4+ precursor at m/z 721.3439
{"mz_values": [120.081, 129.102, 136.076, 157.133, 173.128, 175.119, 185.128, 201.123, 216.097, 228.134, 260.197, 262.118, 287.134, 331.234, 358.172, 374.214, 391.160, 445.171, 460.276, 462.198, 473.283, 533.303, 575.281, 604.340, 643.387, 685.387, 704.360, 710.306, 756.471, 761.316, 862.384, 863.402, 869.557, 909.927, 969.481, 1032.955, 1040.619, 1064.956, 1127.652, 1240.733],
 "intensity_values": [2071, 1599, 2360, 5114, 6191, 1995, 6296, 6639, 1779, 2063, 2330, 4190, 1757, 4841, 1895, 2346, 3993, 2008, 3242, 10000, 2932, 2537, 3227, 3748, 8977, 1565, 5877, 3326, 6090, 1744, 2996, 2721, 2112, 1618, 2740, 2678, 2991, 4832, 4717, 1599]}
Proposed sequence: LAISQAAVPFIYGNYGDQNAM[+15.9949]ASGITR and a potassium ion in place of a proton (+37.956 Da), position not fixed by the fragments
Probability correct: 0.35
Close rivals: LAISQAAVPFIYGNYGDQNAM[+15.9949]ASGLTR + a potassium ion in place of a proton (+37.956 Da) (site open) 0.05
I/L variants: identical fragment masses.
Observed mass: 2881.346 Da
Fragment annotation (best match):
b2 185.128
a2 157.133
y19(2+) 1064.956
y6 604.340
y19-CH4SO(2+) 1032.955
y5 533.303
imm(Y) 136.076
imm(F) 120.081
y1 175.119
int SQAA 358.172
int ASG 216.097
int SQA 287.134

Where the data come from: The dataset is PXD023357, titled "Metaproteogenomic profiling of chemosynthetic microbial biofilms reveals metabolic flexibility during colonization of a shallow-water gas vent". Conditions of this sample: organism: microbial mat metagenome (Epsilon- and Gammaproteobacteria); material: filamentous microbial biofilm; setting: shallow-water marine gas vent, about 3 m depth; extract: total protein, Laemmli buffer and urea, in-gel trypsin digest; method: label-free nanoLC-MS/MS, C18, Q Exactive HF, data-dependent acquisition. Peptides were generated by digestion with trypsin.